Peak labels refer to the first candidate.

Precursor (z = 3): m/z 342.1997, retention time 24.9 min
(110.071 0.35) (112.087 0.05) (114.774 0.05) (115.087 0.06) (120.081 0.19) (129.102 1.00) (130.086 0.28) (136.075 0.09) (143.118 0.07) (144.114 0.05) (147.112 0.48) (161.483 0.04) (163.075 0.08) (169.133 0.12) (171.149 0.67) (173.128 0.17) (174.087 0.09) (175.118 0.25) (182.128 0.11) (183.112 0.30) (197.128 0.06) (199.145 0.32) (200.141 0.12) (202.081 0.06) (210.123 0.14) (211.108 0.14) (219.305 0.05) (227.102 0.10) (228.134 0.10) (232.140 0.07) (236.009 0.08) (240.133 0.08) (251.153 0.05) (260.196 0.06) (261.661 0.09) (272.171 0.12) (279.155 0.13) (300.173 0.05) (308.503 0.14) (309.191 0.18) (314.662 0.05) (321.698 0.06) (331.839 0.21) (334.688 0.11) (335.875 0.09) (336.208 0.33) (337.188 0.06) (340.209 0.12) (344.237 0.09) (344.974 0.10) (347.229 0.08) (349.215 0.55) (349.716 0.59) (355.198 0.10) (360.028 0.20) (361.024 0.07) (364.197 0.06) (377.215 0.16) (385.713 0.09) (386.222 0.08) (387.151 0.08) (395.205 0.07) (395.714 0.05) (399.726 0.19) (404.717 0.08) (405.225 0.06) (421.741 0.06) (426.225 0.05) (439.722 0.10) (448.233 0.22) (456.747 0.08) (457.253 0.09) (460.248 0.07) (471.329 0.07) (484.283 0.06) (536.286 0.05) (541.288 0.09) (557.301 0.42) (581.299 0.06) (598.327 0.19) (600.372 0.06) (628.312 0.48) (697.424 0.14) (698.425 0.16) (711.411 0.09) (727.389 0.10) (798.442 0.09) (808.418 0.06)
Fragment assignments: imm(H) (110.07) | imm(R-NH3) (112.09) | a2 (171.15) | y1 (175.12) | b2 (199.15) | y6++ (314.66) | y7-H2O++ (355.20) | y7++ (364.20) | y8-NH3++ (405.23) | y5 (541.29) | y6 (628.31) | y7 (727.39)
Possible sequences:
1. VVVVSSAAHR (firm, 98%)
PTMs: none
Chemical formula: C44H77N15O13
Precursor mass error: -5.1 ppm
Explained intensity: 20%
Bonds covered: 5 of 9
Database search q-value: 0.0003
Neutral mass: 1023.577 Da
Residues whose order the peaks leave open: S6-H9

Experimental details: The origin of the sample is Cricetulus griseus. Protease used: trypsin. Measured on Orbitrap Eclipse (HCD).